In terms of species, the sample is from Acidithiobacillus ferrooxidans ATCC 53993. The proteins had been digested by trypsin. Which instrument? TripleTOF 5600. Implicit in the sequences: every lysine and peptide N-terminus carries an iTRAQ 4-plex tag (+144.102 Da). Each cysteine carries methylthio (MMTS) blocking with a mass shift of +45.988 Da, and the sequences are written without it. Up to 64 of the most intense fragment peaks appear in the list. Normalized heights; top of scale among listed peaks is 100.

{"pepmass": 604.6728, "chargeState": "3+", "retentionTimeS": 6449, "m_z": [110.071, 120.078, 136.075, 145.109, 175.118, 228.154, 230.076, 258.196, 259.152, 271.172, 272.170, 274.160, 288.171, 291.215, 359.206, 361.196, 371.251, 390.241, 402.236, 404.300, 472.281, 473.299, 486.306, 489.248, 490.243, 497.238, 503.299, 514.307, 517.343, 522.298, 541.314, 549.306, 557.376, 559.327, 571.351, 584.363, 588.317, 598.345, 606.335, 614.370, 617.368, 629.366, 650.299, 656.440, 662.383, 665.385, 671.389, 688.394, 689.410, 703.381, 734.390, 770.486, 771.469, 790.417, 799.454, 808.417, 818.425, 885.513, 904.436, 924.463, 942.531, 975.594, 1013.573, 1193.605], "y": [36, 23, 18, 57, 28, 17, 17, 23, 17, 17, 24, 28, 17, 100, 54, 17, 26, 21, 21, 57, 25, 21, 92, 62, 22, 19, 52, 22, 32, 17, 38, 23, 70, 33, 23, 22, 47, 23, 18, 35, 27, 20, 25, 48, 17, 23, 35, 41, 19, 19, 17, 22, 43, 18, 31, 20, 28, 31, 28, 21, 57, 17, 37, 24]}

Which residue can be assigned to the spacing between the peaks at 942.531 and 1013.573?
Delta = 71.042; match: alanine (A) (residue mass 71.037).

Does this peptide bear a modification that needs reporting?
None.

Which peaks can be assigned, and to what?
175.118 y1 +R; 557.376 y5; 656.440 y6 +V; 770.486 y7 +N; 885.513 y8 +D; 942.531 y9 +G; 1013.573 y10 +A; 258.196 b1 +I; 486.306 b3 +LD; 614.370 b4 +Q; 671.389 b5 +G; 799.454 b6 +Q; 271.172 y2-NH3; 145.109 intact tag

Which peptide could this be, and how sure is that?
  ILDQGQAGDNVGVLLR	very high